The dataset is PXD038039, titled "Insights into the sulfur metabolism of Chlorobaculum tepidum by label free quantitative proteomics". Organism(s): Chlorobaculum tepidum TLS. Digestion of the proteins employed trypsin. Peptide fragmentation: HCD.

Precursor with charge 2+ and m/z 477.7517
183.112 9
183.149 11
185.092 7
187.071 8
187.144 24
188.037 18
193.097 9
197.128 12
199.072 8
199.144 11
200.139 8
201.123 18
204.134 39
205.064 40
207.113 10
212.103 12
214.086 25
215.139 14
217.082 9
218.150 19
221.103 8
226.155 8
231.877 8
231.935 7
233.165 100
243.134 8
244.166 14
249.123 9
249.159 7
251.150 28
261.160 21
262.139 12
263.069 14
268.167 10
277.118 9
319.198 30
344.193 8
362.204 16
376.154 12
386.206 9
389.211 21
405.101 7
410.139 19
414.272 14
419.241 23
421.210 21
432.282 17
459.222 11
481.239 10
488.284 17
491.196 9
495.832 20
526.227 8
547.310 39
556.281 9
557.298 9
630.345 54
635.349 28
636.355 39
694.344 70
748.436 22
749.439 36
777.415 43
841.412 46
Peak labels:
m/z 200.14: y2-H2O
m/z 201.12: y2-NH3
m/z 218.15: y2
m/z 233.17: a2
m/z 261.16: b2
m/z 319.20: y3
m/z 376.15: int M[Oxidation]DI
m/z 389.21: y7-CH4SO++
m/z 410.14: int FM[Oxidation]D
m/z 414.27: y4-H2O
m/z 421.21: y7++
m/z 432.28: y4
m/z 459.22: b4-CH4SO
m/z 547.31: y5
m/z 630.35: y6-CH4SO
m/z 694.34: y6
m/z 777.42: y7-CH4SO
m/z 841.41: y7
Best match: LFM[Oxidation]DITAK
Reliability: 0.99
Molecular formula: C43H71N9O13S
Theoretical neutral mass: 953.4892 Da
Error: -0.4 ppm
Explained intensity: 46%
Cleavages seen: 6 of 7
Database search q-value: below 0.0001
From protein: Large ribosomal subunit protein bL9 (rplI, Q8KAM4)
Residues: 132-139
Precursor neutral mass: 953.489 Da
Order not fixed by the main ion series: A7-K8